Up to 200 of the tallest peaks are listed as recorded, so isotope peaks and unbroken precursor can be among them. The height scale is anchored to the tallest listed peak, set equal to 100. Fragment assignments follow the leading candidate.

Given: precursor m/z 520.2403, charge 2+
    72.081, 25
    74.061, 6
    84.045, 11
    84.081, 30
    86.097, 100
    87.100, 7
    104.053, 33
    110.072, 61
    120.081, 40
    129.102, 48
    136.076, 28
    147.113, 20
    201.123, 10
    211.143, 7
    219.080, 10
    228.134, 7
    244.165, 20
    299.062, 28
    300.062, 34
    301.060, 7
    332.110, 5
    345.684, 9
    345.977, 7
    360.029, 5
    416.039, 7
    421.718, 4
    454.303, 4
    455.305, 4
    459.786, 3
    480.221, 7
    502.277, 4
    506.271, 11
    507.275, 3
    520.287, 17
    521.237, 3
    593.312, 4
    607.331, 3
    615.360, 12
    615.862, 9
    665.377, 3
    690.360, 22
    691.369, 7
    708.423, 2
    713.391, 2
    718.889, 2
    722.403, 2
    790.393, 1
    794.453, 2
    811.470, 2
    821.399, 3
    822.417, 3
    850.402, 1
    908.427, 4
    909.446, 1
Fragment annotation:
86.097,imm(L/I)
87.100,imm(L/I) iso1
104.053,imm(M)
219.080,b2
332.110,b3-H2O
345.684,y6++
480.221,y4
593.312,y5
690.360,y6
691.369,y6 iso1
821.399,y7
908.427,y8
Proposed sequence: MSMPIMSSR
Probability: 0.99
Modified residues: none | Precursor mass error: +0.0 ppm | Explained intensity: 30% | Bonds covered: 5 of 8 | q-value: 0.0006 | Taxon: Mus musculus | Neutral mass: 1038.466 Da | Order not fixed by the main ion series: M6-R9

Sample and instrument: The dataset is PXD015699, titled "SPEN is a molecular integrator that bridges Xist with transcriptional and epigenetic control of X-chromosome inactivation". The analysed material came from Mus musculus. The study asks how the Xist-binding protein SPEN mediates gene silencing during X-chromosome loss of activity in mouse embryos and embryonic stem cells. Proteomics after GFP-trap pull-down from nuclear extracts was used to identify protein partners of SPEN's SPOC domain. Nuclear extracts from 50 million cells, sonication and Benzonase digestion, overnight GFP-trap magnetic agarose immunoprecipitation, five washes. Sample conditions: material: nuclear extract; extract: GFP-trap immunoprecipitate. Peptides were produced with trypsin as the protease. Note that the data were acquired on Q Exactive HF-X with HCD fragmentation.